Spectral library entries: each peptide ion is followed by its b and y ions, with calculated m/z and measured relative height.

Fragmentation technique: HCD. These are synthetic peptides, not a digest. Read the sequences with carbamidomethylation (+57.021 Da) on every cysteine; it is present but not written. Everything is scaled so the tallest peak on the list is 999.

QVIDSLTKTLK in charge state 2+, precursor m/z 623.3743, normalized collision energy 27
• (147.113,170) = y1
• (228.134,410) = b2
• (260.197,70) = y2
• (341.218,70) = b3
• (361.245,110) = y3
• (395.755,90) = y7(2+)
• (453.269,120) = y8(2+)
• (456.245,40) = b4
• (489.340,60) = y4
• (509.811,230) = y9(2+)
• (543.277,20) = b5
• (550.322,20) = b10(2+)
• (559.345,70) = y10(2+)
• (590.387,150) = y5
• (703.471,110) = y6
• (790.503,300) = y7
• (885.504,10) = b8
• (905.530,549) = y8
• (986.552,30) = b9
• (1018.614,999) = y9
• (1099.636,40) = b10
• (1117.683,40) = y10

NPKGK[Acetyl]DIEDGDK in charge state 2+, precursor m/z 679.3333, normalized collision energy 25
• (147.113,70) = y1
• (212.103,20) = b2
• (319.161,150) = y3
• (340.198,90) = b3
• (397.219,20) = b4
• (434.188,90) = y4
• (563.231,20) = y5
• (567.325,10) = b5
• (573.786,999) = y10(2+)
• (606.281,20) = b11(2+)
• (622.312,420) = y11(2+)
• (676.315,100) = y6
• (682.352,40) = b6
• (791.342,40) = y7
• (795.436,20) = b7
• (924.479,40) = b8
• (961.447,20) = y8
• (1018.469,380) = y9
• (1039.505,110) = b9
• (1146.564,80) = y10
• (1211.554,60) = b11

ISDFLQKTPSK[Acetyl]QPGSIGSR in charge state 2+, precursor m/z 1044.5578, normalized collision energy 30
• (175.119,30) = y1
• (201.123,20) = b2
• (316.150,120) = b3
• (319.172,90) = y3
• (432.257,30) = y4
• (463.219,250) = b4
• (519.289,10) = y5
• (576.310,110) = y6
• (578.309,30) = y11(2+)
• (673.363,370) = y7
• (692.881,60) = y13(2+)
• (704.361,80) = b6
• (756.910,60) = y14(2+)
• (801.421,100) = y8
• (813.452,40) = y15(2+)
• (832.456,60) = b7
• (886.986,80) = y16(2+)
• (933.504,320) = b8
• (944.500,30) = y17(2+)
• (971.527,30) = y9
• (988.016,40) = y18(2+)
• (1058.559,40) = y10
• (1155.612,999) = y11
• (1256.659,509) = y12
• (1287.694,20) = b11
• (1384.754,200) = y13
• (1415.753,40) = b12
• (1512.813,110) = y14
• (1625.897,30) = y15

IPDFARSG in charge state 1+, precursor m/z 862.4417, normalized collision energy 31
• (211.144,30) = b2
• (319.172,40) = y3
• (326.171,40) = b3
• (390.210,20) = y4
• (473.239,30) = b4
• (537.278,999) = y5
• (544.277,40) = b5
• (652.305,250) = y6
• (700.378,130) = b6
• (749.358,30) = y7
• (787.410,40) = b7

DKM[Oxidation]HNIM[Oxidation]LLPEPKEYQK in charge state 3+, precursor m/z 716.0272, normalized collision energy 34
• (147.113,300) = y1
• (244.129,90) = b2
• (275.171,60) = y2
• (321.637,100) = b5(2+)
• (378.179,170) = b6(2+)
• (396.716,180) = y6(2+)
• (438.235,160) = y3
• (451.697,719) = b7(2+)
• (508.239,430) = b8(2+)
• (509.764,220) = y8(2+)
• (528.224,40) = b4
• (564.781,50) = b9(2+)
• (566.306,40) = y9(2+)
• (567.277,190) = y4
• (642.266,40) = b5
• (695.372,70) = y5
• (696.366,30) = y11(2+)
• (726.355,30) = b12(2+)
• (755.350,80) = b6
• (792.425,999) = y6
• (902.386,120) = b7
• (921.468,80) = y7
• (1015.470,100) = b8
• (1018.520,959) = y8
• (1131.604,40) = y9